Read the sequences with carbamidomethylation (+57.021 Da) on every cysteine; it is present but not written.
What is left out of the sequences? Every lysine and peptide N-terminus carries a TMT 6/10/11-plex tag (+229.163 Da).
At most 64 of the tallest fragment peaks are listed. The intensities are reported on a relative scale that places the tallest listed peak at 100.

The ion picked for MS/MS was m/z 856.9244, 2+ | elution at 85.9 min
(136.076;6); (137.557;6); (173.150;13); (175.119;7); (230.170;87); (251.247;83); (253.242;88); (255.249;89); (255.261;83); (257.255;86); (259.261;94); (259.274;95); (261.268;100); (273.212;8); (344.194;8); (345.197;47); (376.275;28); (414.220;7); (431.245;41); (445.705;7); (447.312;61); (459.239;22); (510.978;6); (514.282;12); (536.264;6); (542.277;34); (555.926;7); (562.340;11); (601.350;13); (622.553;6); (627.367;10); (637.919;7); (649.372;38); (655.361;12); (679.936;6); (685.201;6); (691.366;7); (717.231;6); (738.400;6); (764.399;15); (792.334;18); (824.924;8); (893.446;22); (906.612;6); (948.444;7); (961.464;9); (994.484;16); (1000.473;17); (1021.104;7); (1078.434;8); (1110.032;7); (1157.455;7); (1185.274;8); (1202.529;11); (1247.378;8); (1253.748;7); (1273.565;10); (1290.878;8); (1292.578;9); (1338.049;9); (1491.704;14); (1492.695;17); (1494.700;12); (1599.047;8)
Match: DNM(+15.99)ITEDSDAK, probability 99%
Modified residues: oxidation on M3
Molecular formula: C64[13C]8H119N15[15N]2O28S
Precursor error: +0.1 ppm
Matched intensity: 31%
Cleavages seen: 9 of 10
Protein match: ATP synthase subunit alpha (MGAL_10B056553, A0A8B6CRC1)
Location: 527-537
Taxon: Mytilus galloprovincialis
Observed mass: 1711.834 Da
Order not shown by the fragments: M3-I4
Fragment annotation: 230.17 = whole tag | 345.20 = b1 | 376.28 = y1 | 431.25 = a2 | 447.31 = y2 | 459.24 = b2 | 542.28 = b3-CH4SO | 562.34 = y3 | 649.37 = y4 | 655.36 = b4-CH4SO | 764.40 = y5 | 824.92 = precursor-CH4SO++ | 893.45 = y6 | 994.48 = y7 | 1000.47 = b7-CH4SO | 1202.53 = b9-CH4SO | 1273.57 = b10-CH4SO

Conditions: Sample organism: Mytilus galloprovincialis. The sample: material: oocytes; multiplexed conditions: seawater control, DMSO 1.5 M, ethylene glycol 1.5 M, each cryoprotectant with flash freezing or monitored slow freezing; fraction: 1. The protease used was trypsin. Mass spectrometer: LTQ Orbitrap Elite.